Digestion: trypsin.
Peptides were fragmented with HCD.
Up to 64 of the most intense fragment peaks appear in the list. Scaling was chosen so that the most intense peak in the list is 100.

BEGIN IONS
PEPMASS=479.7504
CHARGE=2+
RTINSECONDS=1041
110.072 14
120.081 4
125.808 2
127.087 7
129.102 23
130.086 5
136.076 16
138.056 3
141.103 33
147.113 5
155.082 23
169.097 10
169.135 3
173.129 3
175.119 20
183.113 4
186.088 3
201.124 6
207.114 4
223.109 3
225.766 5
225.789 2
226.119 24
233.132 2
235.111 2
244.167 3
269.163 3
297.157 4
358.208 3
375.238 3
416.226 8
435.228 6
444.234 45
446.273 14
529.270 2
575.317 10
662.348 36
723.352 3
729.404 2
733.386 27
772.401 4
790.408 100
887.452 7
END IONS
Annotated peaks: 127.087 is int. PG-28; 141.103 is a2; 155.082 is int. PG; 169.097 is b2; 173.129 is int. SI-28; 175.119 is y1; 183.113 is int. SI-18; 201.124 is int. SI; 226.119 is b3; 269.163 is a4; 297.157 is b4; 358.208 is y3-17; 375.238 is y3; 435.228 is y9-18^2+; 444.234 is y9^2+; 446.273 is y4; 575.317 is y5; 662.348 is y6; 733.386 is y7; 772.401 is y8-18; 790.408 is y8
Best match: APGASEASIR
Probability correct: 0.99
Mods: none; Monoisotopic mass: 957.4880 Da; Error: -1.8 ppm; Explained intensity: 76%; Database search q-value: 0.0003; Neutral mass: 957.486 Da; Residues the ladder does not order: S8-I9